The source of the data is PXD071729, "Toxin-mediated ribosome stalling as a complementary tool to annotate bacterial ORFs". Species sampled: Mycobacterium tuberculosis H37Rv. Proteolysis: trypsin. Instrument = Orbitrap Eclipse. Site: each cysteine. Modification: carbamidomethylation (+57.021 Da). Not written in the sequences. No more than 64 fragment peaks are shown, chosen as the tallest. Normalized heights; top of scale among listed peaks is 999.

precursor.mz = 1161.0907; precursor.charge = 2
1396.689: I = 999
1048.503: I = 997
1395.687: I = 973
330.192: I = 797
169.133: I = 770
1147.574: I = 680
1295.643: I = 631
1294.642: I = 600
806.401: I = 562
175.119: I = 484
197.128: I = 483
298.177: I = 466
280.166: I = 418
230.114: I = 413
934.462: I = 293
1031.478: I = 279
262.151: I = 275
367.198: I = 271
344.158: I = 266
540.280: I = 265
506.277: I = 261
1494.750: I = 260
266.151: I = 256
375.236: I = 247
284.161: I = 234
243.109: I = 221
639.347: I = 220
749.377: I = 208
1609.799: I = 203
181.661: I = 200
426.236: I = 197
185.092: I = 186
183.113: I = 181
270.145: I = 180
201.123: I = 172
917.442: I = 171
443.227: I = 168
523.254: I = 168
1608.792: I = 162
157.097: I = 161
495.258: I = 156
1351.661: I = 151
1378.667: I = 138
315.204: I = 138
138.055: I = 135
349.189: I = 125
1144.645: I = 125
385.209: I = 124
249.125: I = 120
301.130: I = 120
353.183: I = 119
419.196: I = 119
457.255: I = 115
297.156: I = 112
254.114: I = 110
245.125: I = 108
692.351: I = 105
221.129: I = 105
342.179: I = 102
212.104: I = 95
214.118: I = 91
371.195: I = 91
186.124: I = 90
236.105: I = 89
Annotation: 157.10 = internal-SP-CO; 169.13 = internal-PV-CO; 175.12 = y1; 183.11 = b2-H2O; 185.09 = internal-SP; 186.12 = internal-NV-CO; 197.13 = internal-PV; 201.12 = b2; 212.10 = internal-TQ-H2O; 214.12 = internal-NV; 221.13 = internal-TF-CO; 230.11 = internal-TQ; 243.11 = internal-QN; 245.13 = y2-NH3; 249.13 = internal-TF; 262.15 = y2; 266.15 = internal-SPV-H2O; 270.15 = b3-H2O; 280.17 = internal-PVT-H2O; 284.16 = internal-SPV; 298.18 = internal-PVT; 301.13 = internal-GGW; 342.18 = internal-QNV; 344.16 = internal-TQN; 367.20 = b4-H2O; 371.20 = internal-SSPV; 375.24 = y3; 385.21 = b4; 426.24 = internal-PVTQ; 443.23 = internal-VTQN; 506.28 = y4; 540.28 = internal-PVTQN; 639.35 = internal-PVTQNV; 692.35 = y5; 749.38 = y6; 806.40 = y7; 917.44 = y8-NH3; 934.46 = y8; 1031.48 = y9-NH3; 1048.50 = y9; 1147.57 = y10; 1294.64 = y11; 1295.64 = y11 13C; 1378.67 = y12-NH3; 1395.69 = y12; 1396.69 = y12 13C; 1494.75 = y13; 1608.79 = y14; 1609.80 = y14 13C
Best candidate: LSSPVTQNVTFVNQGGWMLSR (99%)
Monoisotopic mass: 2320.1634 Da
Precursor mass error: +1.5 ppm
Share of listed intensity explained: 85%
Bond coverage: 16 of 20
Source protein: Low molecular weight antigen MTB12 (mtb12, P9WIN7)
Observed mass: 2320.167 Da